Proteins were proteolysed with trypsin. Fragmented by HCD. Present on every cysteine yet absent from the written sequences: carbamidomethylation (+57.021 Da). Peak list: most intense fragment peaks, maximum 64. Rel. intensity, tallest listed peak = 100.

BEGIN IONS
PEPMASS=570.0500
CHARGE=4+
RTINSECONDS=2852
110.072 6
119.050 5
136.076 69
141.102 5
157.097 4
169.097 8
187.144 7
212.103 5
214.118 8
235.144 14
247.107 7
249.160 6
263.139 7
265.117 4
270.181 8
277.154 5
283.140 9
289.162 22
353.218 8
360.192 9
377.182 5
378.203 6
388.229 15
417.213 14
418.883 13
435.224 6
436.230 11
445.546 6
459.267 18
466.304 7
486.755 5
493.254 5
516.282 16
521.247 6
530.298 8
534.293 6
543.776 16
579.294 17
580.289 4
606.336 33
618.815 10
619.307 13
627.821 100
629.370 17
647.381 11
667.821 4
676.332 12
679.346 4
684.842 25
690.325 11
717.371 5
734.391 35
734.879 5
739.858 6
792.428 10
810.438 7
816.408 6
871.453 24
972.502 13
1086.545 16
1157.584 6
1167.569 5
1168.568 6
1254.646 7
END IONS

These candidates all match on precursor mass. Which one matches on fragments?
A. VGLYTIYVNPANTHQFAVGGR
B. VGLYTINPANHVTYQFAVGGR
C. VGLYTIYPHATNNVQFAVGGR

Final answer: A, VGLYTIYVNPANTHQFAVGGR. Counting the matched b and y ions gives 22 for A, 9 for B and 10 for C.

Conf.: 0.99
Identified fragments:
627.821 y12^2
136.076 Y immonium
734.391 y7
606.336 y6
684.842 y13^2
871.453 y8
289.162 y3
459.267 y5
629.370 b6-18
579.294 y11^2
516.282 b5-18
1086.545 y10
543.776 y10^2
388.229 y4
235.144 int. YV-28
619.307 y12-17^2
418.883 y12^3
972.502 y9
676.332 y13-17^2
436.230 y8^2
647.381 b6
618.815 y12-18^2
792.428 b7-18
283.140 int. NPA
360.192 int. LYT-18
270.181 b3
214.118 int. VN
169.097 int. PA
247.107 int. YT-18
1254.646 y12
263.139 int. YV
810.438 b7
534.293 b5
249.160 int. LY-28
378.203 int. LYT
1157.584 y11
110.072 H immonium
435.224 int. GLYT
521.247 int. PANTH
141.102 int. PA-28
717.371 y7-17
212.103 int. NP
277.154 int. LY
486.755 y9^2
377.182 int. YVN
157.097 b2
265.117 int. YT